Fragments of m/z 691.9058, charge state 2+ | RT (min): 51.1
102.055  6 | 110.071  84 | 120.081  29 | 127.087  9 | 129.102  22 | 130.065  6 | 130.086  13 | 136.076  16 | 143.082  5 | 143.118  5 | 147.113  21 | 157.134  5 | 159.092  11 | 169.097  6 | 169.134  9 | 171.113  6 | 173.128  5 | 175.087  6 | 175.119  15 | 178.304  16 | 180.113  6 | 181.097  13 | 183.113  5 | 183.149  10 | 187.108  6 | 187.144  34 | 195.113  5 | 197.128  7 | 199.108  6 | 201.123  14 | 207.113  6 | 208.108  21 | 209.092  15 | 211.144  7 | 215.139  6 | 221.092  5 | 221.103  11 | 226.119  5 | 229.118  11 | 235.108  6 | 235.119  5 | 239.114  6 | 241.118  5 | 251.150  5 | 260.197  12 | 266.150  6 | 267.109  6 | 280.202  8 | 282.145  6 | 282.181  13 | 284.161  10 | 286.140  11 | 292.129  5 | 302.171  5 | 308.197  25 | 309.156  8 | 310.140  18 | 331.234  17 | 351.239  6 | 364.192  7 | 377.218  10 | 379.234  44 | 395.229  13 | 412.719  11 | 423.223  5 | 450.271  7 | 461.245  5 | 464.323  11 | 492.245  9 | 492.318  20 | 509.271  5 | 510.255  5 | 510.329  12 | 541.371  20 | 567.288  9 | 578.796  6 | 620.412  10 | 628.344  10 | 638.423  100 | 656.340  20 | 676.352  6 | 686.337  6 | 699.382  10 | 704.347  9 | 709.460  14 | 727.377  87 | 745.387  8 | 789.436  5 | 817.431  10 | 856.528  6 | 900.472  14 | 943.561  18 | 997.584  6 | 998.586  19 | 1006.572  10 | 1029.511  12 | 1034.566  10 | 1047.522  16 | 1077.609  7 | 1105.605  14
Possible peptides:
#1 QPTISFAPPIALK (0.99)
Mods: none
Elemental formula: C66H107N15O17
Calculated monoisotopic mass: 1381.7969 Da
Error: +0.1 ppm
Explained intensity: 48%
Backbone bonds with an ion: 9 of 12
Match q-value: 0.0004
Source protein: Uncharacterized protein (O3P69_011594, A0AAW0T7K5)
Neutral mass: 1381.797 Da
Order not shown by the fragments: Q1-P2, T3-I4, P9-I10
Ion assignments: 120.081 = Imm-F; 129.102 = y1-H2O; 130.086 = y1-NH3; 147.113 = y1; 208.108 = b2-H2O; 209.092 = b2-NH3; 226.119 = b2; 260.197 = y2; 266.150 = APP internal; 282.181 = PIA internal; 284.161 = TIS-H2O internal; 302.171 = TIS internal; 308.197 = PPI internal; 309.156 = b3-H2O; 310.140 = b3-NH3; 331.234 = y3; 379.234 = APPI internal; 423.223 = b4-NH3; 492.318 = PPIAL internal; 509.271 = b5-H2O; 510.255 = b5-NH3; 541.371 = y5; 638.423 = y6; 656.340 = b6-H2O; 709.460 = y7; 727.377 = b7-H2O; 745.387 = b7; 856.528 = y8; 943.561 = y9; 1034.566 = b10-H2O; 1105.605 = b11-H2O

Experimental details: Source species: Scylla paramamosain. For digestion, trypsin was used. The peptide ions were fragmented by HCD; the mass spectrometer was Orbitrap Fusion Lumos.